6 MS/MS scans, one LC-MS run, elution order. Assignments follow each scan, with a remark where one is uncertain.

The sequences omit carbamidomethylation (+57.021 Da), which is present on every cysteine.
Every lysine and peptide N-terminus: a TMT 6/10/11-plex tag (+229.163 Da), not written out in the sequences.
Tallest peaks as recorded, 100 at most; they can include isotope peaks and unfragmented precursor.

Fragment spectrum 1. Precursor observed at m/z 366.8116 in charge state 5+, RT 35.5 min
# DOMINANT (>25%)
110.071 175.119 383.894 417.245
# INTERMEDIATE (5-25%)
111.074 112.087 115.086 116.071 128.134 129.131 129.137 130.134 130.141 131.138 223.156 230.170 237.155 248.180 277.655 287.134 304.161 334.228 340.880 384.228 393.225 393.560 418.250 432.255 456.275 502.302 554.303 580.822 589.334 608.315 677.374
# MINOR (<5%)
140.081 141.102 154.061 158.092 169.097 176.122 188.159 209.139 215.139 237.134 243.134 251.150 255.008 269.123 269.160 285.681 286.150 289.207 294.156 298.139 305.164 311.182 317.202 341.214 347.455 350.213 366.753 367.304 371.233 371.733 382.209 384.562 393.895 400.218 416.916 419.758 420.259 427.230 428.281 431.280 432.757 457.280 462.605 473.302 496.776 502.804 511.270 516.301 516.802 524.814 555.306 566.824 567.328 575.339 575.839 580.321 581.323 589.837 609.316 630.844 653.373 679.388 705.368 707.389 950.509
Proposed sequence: SRPPGRPAEVHLER
Estimated probability: 99%
Modified residues: only the fixed ones
Assigned peaks:
* 110.071 = imm. H
* 417.245 = y3
* 175.119 = y1
* 304.161 = y2
* 128.134 = reporter ion
* 130.141 = reporter ion
* 130.134 = reporter ion
* 129.131 = reporter ion
* 129.137 = reporter ion
* 456.275 = b2-NH3
* 393.225 = b9^3
* 237.155 = b2^2
* 131.138 = reporter ion
* 432.255 = b6-NH3^2
* 393.560 = b9^3 iso1
* 230.170 = whole tag
* 589.334 = b9^2
* 554.303 = y4
* 112.087 = imm. R-NH3
* 277.655 = y4^2
* 287.134 = y2-NH3
* 223.156 = int(HL-CO)
* 580.822 = b9-NH3^2
* 608.315 = int(PGRPAE)
* 418.250 = y3 iso1
* 111.074 = imm. H iso1
* 317.202 = b1
* 243.134 = int(LE)
* 141.102 = int(PA-CO)
* 215.139 = int(LE-CO)
* 581.323 = b9-NH3^2 iso1
* 286.150 = y2-H2O
* 158.092 = y1-NH3
* 516.301 = b8-NH3^2
* 516.802 = b8-NH3^2 iso1
* 251.150 = int(HL)
* 169.097 = int(PA)
* 432.757 = b6-NH3^2 iso1
* 589.837 = b9^2 iso1
* 285.681 = b3^2
* 298.139 = int(PAE)
* 630.844 = y11^2
* 950.509 = y8
* 311.182 = int(PGR)
* 289.207 = a1
* 393.895 = b9^3 iso2
* 237.134 = int(VH)
* 305.164 = y2 iso1
* 555.306 = y4 iso1
* 400.218 = y3-NH3
* 653.373 = y5
* 457.280 = b2-NH3 iso1
* 609.316 = int(PGRPAE) iso1
* 524.814 = b8^2
* 427.230 = y7^2
* 473.302 = b2
* 176.122 = y1 iso1
* 209.139 = int(VH-CO)
* 350.213 = b8^3

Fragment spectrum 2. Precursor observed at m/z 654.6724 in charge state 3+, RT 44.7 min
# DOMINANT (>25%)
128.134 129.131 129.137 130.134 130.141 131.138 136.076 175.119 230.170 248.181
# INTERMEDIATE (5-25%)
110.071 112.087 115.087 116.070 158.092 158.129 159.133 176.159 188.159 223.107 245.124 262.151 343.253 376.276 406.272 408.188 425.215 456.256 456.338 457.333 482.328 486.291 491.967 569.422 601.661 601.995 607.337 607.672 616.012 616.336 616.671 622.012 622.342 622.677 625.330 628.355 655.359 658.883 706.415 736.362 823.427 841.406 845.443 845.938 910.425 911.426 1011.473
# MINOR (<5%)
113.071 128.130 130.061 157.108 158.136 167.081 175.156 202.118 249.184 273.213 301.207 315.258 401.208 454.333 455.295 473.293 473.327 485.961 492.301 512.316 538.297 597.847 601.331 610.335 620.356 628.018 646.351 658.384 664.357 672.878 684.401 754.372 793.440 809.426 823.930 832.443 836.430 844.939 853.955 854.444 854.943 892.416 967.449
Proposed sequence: LRPTRTS[+79.9663]SESIYSR
Estimated probability: 85%
Close rivals: LRPTRT[+79.9663]SSESIYSR - 10%
Modified residues: phosphorylation on S7
Assigned peaks (first sequence):
* 130.134 = reporter ion
* 129.131 = reporter ion
* 128.134 = reporter ion
* 131.138 = reporter ion
* 129.137 = reporter ion
* 130.141 = reporter ion
* 230.170 = whole tag
* 175.119 = y1
* 136.076 = imm. Y
* 625.330 = y5
* 158.092 = y1-NH3
* 622.012 = precursor-H3PO4^3
* 622.342 = precursor-H3PO4^3 iso1
* 482.328 = b2-NH3
* 112.087 = imm. R-NH3
* 343.253 = b1
* 245.124 = y2-NH3
* 910.425 = y8-H3PO4
* 841.406 = y7
* 622.677 = precursor-H3PO4^3 iso2
* 262.151 = y2
* 456.256 = int(PTRT)
* 408.188 = y3-NH3
* 425.215 = y3
* 911.426 = y8-H3PO4 iso1
* 1011.473 = y9-H3PO4
* 736.362 = y6-H2O
* 538.297 = y4
* 620.356 = b9-H3PO4^2
* 315.258 = a1
* 754.372 = y6
* 512.316 = b7-H3PO4^2
* 157.108 = y1-H2O
* 128.130 = reporter ion

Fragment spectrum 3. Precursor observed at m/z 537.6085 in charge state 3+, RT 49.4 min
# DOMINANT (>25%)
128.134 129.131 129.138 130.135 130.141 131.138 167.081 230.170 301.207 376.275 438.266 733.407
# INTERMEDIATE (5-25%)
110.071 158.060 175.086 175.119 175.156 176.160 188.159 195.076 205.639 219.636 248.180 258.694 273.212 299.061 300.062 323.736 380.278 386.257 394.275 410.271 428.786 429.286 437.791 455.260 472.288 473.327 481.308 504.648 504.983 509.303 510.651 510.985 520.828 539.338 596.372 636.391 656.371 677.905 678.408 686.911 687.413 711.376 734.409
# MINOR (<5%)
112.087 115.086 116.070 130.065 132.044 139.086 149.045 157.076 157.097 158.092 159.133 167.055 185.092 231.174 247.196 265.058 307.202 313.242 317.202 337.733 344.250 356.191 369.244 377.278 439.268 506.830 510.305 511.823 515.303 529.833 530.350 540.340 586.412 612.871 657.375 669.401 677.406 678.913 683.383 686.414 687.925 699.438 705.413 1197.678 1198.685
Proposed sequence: no reliable match

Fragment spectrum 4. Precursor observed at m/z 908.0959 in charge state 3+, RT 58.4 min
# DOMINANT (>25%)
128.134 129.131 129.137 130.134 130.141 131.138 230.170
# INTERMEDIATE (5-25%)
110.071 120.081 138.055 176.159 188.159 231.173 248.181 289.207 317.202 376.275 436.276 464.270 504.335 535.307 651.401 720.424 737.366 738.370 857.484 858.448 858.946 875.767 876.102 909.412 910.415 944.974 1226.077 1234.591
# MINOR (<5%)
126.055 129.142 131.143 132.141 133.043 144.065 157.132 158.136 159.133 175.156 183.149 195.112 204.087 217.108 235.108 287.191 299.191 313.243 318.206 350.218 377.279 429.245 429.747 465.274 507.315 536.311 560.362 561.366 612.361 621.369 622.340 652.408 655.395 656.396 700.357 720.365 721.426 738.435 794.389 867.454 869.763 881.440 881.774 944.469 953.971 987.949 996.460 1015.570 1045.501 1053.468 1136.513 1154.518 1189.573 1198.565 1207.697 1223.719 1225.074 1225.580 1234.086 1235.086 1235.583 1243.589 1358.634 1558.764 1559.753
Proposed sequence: SFASDGDSGTCSPLRHS[+79.9663]FQK
Estimated probability: 65%
Close rivals: SFASDGDSGTCS[+79.9663]PLRHSFQK - 35%
Assigned peaks (first sequence):
* 128.134 = reporter ion
* 130.141 = reporter ion
* 130.134 = reporter ion
* 129.131 = reporter ion
* 129.137 = reporter ion
* 230.170 = whole tag
* 131.138 = reporter ion
* 737.366 = b5
* 376.275 = y1
* 317.202 = b1
* 535.307 = b3
* 464.270 = b2
* 720.424 = y4-H3PO4
* 289.207 = a1
* 858.946 = y13-H3PO4^2 iso1
* 857.484 = y5-H3PO4
* 436.276 = a2
* 651.401 = y3
* 110.071 = imm. H
* 120.081 = imm. F
* 738.370 = b5 iso1
* 944.974 = y15-H3PO4^2 iso1
* 231.173 = whole tag iso1
* 858.448 = y13-H3PO4^2
* 504.335 = y2
* 944.469 = y15-H3PO4^2
* 622.340 = b4
* 507.315 = a3
* 721.426 = y4-H3PO4 iso1
* 536.311 = b3 iso1
* 377.279 = y1 iso1
* 131.143 = reporter ion
* 465.274 = b2 iso1
* 132.141 = reporter ion iso1
* 1223.719 = y8-H3PO4
* 794.389 = b6
* 1053.468 = b9
* 318.206 = b1 iso1
* 429.245 = y5-H3PO4^2
* 133.043 = imm. C(cam)
* 129.142 = reporter ion
* 1045.501 = y17-H3PO4^2
* 1136.513 = b10-H2O
* 429.747 = y5-H3PO4^2 iso1
* 652.408 = y3 iso1
* 1154.518 = b10
* 612.361 = y8-H3PO4^2

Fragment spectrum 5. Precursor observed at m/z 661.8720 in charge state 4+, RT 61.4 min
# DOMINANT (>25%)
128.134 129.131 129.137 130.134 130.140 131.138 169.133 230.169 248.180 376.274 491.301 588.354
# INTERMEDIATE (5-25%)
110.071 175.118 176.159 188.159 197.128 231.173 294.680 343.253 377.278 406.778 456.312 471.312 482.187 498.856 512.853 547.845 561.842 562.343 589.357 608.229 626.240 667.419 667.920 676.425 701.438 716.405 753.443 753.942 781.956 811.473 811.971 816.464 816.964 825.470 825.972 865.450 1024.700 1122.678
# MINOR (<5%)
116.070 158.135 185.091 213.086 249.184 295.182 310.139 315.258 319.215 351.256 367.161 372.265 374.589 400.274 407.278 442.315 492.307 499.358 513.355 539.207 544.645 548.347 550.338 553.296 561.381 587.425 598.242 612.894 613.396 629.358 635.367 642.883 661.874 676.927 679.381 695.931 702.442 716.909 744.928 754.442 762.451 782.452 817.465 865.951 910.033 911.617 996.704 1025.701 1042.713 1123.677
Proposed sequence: KRS[+79.9663]VLPPDGN[+0.9840]GSPVLPDK
Estimated probability: 90%
Modified residues: phosphorylation on S3 and deamidation on N10
Assigned peaks:
* 588.354 = y3
* 130.134 = reporter ion
* 128.134 = reporter ion
* 376.274 = y1
* 129.131 = reporter ion
* 131.138 = reporter ion
* 230.169 = whole tag
* 130.140 = reporter ion
* 129.137 = reporter ion
* 491.301 = y2
* 169.133 = int(PV-CO)
* 667.419 = b8-H3PO4^2
* 589.357 = y3 iso1
* 294.680 = y3^2
* 561.842 = b5^2
* 197.128 = int(PV)
* 753.443 = b10-H3PO4^2
* 406.778 = b3-H3PO4^2
* 701.438 = y4
* 512.853 = b5-H3PO4^2
* 667.920 = b8-H3PO4^2 iso1
* 377.278 = y1 iso1
* 562.343 = b5^2 iso1
* 825.470 = b12-H3PO4^2
* 753.942 = b10-H3PO4^2 iso1
* 482.187 = int(PPDGN[+0.9840])
* 456.312 = b4-H3PO4^2
* 825.972 = b12-H3PO4^2 iso1
* 1024.700 = b5-H3PO4
* 716.405 = b8^2
* 1122.678 = b5
* 781.956 = b11-H3PO4^2
* 865.450 = b12-H2O^2
* 231.173 = whole tag iso1
* 782.452 = b11-H3PO4^2 iso1
* 492.307 = y2 iso1
* 513.355 = b5-H3PO4^2 iso1
* 407.278 = b3-H3PO4^2 iso1
* 295.182 = y3^2 iso1
* 185.091 = int(SP)
* 702.442 = y4 iso1
* 310.139 = int(PPD)
* 372.265 = b2^2
* 865.951 = b12-H2O^2 iso1
* 911.617 = b4-H3PO4
* 661.874 = precursor^4
* 754.442 = b10-H3PO4^2 iso2
* 1025.701 = b5-H3PO4 iso1
* 716.909 = b8^2 iso1
* 539.207 = int(PPDGN[+0.9840]G)
* 561.381 = b6-H3PO4^2
* 213.086 = int(PD)
* 695.931 = b9-H3PO4^2
* 367.161 = int(PPDG)
* 587.425 = b1
* 1123.677 = b5 iso1

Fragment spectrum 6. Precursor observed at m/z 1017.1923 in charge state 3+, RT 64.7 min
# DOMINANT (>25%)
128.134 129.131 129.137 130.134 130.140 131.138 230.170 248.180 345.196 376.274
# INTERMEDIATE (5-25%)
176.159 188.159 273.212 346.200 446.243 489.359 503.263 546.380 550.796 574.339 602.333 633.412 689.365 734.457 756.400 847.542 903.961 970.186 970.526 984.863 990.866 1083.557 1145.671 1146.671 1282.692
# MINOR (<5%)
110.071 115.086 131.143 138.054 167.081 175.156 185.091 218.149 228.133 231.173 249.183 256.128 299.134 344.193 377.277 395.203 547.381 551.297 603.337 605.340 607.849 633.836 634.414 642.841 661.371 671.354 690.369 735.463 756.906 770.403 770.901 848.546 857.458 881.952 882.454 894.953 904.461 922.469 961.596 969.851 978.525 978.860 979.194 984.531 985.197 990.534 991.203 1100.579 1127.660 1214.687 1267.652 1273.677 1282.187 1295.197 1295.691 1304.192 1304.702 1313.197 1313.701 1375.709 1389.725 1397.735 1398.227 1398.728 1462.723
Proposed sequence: N[+0.9840]TGVSPAS[+79.9663]RPSPGTPTSPSNLTSGLK
Estimated probability: 90%
Modified residues: deamidation on N1 and phosphorylation on S8
Assigned peaks:
* 345.196 = b1
* 128.134 = reporter ion
* 130.134 = reporter ion
* 129.131 = reporter ion
* 130.140 = reporter ion
* 129.137 = reporter ion
* 131.138 = reporter ion
* 230.170 = whole tag
* 376.274 = y1
* 633.412 = y4
* 734.457 = y5
* 1145.671 = y9
* 546.380 = y3
* 346.200 = b1 iso1
* 689.365 = b5
* 602.333 = b4
* 903.961 = b17-H3PO4^2
* 574.339 = a4
* 489.359 = y2
* 1146.671 = y9 iso1
* 446.243 = b2
* 984.863 = precursor-H3PO4^3 iso1
* 847.542 = y6
* 503.263 = b3
* 633.836 = b11-H3PO4^2
* 985.197 = precursor-H3PO4^3 iso2
* 634.414 = y4 iso1
* 1304.702 = y25-H3PO4^2 iso1
* 904.461 = b17-H3PO4^2 iso1
* 671.354 = b5-H2O
* 735.463 = y5 iso1
* 256.128 = int(SPA)
* 1214.687 = y10-H2O
* 857.458 = b7
* 185.091 = int(SP)
* 231.173 = whole tag iso1
* 690.369 = b5 iso1
* 1127.660 = y9-H2O
* 848.546 = y6 iso1
* 131.143 = reporter ion
* 377.277 = y1 iso1
* 228.133 = int(NL)
* 984.531 = precursor-H3PO4^3
* 661.371 = a5
* 607.849 = y10-H2O^2
* 167.081 = int(SP-H2O)
* 547.381 = y3 iso1
* 603.337 = b4 iso1
* 1304.192 = y25-H3PO4^2
* 299.134 = int(PSN)

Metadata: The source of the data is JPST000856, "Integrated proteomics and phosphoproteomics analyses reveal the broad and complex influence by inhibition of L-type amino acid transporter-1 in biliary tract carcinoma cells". Organism(s): Homo sapiens. Sample conditions: strain: KKU-213; material: biliary tract cancer cells; extract: IMAC phosphopeptide enrichment. Peptides were produced with trypsin as the protease. For these measurements the instrument was Q Exactive.